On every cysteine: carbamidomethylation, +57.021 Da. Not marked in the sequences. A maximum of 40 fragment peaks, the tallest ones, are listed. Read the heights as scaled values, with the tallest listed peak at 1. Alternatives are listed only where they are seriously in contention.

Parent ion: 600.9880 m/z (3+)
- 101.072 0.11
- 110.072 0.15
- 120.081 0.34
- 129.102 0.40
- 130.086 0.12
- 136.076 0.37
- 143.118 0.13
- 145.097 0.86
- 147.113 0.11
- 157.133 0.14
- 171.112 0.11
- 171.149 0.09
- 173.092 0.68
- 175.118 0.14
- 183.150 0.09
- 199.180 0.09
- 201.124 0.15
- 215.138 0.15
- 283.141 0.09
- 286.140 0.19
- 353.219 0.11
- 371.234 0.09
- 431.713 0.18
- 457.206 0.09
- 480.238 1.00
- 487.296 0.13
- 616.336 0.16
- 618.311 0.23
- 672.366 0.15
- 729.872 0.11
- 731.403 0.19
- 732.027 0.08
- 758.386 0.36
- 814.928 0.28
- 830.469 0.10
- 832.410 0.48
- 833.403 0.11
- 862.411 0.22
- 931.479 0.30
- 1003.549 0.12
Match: TALGDIGNKVSEELQAR
Estimated confidence: 99%
Elemental formula: C75H129N23O28
Error: +2.5 ppm
Intensity explained: 47%
Backbone bonds with an ion: 9 of 16
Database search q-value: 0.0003
Source protein: G2/mitotic-specific cyclin-B1 (Ccnb1, P24860)
Location: 43-59
Taxon: Mus musculus
Labelled peaks:
| m/z | ion |
|---|---|
| 101.07 | immonium Q |
| 143.12 | int(LG-CO) |
| 145.10 | a2 |
| 171.11 | int(LG) |
| 173.09 | b2 |
| 175.12 | y1 |
| 286.14 | int(LGD) |
| 487.30 | y4 |
| 616.34 | y5 |
| 672.37 | y12 2+ |
| 729.87 | y13 2+ |
| 758.39 | y14 2+ |
| 814.93 | y15 2+ |
| 832.41 | y7 |
| 931.48 | y8 |

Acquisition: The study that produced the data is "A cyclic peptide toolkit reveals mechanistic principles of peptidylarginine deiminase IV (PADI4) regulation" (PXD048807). The sample material stems from Mus musculus. Sample details: strain: E14 mouse embryonic stem cells; material: cell lysate; genotype: stable expression of human PADI4; extract: cyclic peptide pull-down. Peptides were produced with trypsin as the protease. How were the spectra acquired? On Q Exactive, using HCD.